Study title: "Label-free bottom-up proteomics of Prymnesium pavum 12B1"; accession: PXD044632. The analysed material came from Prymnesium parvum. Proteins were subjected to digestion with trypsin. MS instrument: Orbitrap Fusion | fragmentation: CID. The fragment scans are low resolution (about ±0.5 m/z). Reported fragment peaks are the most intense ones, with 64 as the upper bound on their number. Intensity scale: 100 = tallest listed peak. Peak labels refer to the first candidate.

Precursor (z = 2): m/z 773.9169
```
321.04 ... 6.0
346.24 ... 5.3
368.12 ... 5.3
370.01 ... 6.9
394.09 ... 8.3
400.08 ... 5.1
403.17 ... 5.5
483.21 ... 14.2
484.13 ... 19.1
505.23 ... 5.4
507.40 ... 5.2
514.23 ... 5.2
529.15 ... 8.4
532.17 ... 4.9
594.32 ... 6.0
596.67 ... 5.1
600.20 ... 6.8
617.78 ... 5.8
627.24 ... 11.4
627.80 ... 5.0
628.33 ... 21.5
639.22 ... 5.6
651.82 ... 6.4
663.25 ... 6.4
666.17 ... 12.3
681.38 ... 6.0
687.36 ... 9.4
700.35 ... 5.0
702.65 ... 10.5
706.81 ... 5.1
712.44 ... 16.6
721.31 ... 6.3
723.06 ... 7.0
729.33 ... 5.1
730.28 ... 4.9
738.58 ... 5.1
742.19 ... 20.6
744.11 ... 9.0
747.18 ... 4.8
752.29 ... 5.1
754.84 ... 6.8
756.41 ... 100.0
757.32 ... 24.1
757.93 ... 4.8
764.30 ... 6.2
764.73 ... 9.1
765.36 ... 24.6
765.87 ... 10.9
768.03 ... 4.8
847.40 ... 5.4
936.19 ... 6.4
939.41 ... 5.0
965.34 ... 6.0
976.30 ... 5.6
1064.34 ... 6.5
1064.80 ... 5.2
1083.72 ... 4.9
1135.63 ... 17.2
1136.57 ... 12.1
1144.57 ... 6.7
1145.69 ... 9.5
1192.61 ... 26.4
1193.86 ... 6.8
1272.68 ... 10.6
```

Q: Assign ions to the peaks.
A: y12 = 1192.61; y11 = 1135.63; y7 = 712.44; y4 = 483.21; y11 13C = 1136.57; precursor-NH3²⁺ = 765.87; b14 = 1272.68; precursor-H2O²⁺ = 764.73; b5-H2O = 394.09; y3 = 346.24; y9 = 939.41

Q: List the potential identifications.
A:
1. SGPIGPVNISAAHAQK - 0.99

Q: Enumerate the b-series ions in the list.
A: b14.

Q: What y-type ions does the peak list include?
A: y3, y4, y7, y9, y11 and y12.